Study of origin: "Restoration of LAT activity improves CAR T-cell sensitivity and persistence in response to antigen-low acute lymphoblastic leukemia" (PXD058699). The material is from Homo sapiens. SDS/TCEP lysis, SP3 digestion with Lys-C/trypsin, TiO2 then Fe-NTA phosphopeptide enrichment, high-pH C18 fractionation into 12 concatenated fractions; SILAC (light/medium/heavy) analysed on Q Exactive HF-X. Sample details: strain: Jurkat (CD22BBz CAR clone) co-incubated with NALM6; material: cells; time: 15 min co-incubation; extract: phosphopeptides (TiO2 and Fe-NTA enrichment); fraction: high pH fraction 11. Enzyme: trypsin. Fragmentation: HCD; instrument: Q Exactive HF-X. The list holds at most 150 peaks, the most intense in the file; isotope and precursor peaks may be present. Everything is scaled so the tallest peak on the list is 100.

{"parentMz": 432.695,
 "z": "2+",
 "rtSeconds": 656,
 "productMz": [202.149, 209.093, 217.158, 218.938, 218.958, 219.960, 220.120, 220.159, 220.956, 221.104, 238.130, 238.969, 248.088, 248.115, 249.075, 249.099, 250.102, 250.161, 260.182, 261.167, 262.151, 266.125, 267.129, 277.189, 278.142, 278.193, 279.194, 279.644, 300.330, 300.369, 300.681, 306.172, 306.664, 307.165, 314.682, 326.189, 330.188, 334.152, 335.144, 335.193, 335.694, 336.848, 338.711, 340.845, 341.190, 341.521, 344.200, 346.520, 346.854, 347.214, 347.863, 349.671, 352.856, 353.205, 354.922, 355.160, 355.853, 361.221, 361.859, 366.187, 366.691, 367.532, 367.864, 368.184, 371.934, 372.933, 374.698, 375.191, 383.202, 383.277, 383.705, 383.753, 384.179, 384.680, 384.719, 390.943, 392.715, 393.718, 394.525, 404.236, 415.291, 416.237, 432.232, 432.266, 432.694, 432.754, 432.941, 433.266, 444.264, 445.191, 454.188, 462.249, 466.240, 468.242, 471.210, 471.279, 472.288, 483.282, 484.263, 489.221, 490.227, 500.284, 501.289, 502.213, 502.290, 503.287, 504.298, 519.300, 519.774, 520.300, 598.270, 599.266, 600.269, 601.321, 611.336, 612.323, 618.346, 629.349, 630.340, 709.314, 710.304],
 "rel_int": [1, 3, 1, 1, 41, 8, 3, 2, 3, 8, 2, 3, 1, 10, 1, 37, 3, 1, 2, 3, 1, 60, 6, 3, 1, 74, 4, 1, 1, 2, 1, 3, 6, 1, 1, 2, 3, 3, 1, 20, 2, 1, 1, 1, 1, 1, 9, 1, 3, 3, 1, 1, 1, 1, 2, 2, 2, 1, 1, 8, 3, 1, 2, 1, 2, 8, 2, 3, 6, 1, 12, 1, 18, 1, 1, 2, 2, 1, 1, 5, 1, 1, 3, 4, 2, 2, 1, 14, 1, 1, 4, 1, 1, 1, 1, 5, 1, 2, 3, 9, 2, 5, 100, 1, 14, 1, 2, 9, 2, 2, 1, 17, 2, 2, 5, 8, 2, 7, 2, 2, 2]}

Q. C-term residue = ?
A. Arginine (R).

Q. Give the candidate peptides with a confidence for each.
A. HQPGS(ph)PR(+6)
Confidence: near certain, 99%

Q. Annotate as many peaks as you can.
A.
278.193  y2
445.191  y3
502.213  y4
599.266  y5
266.125  b2
260.182  y2-H2O
261.167  y2-NH3
347.214  y3-H3PO4
404.236  y4-H3PO4
501.289  y5-H3PO4
629.349  y6-H3PO4
709.314  y6-H2O
710.304  y6-NH3
355.160  y6-H2O 2+
248.115  b2-H2O
249.099  b2-NH3
489.221  b5-H3PO4
238.130  a2
383.705  precursor-H3PO4 2+
432.694  precursor 2+
250.102  b2-NH3 M+1
267.129  b2 M+1
279.194  y2 M+1
490.227  b5-H3PO4 M+1
502.290  y5-H3PO4 M+1
600.269  y5 M+1

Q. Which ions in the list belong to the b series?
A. b2.

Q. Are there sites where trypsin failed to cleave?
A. No site was missed.

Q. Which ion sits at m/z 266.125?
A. The peak at m/z 266.125 comes from b2, that is, the first 2 residues (HQ), charge 1+.

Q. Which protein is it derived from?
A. Protein YIPF1 (YIPF1, Q9Y548), residues 39 to 45.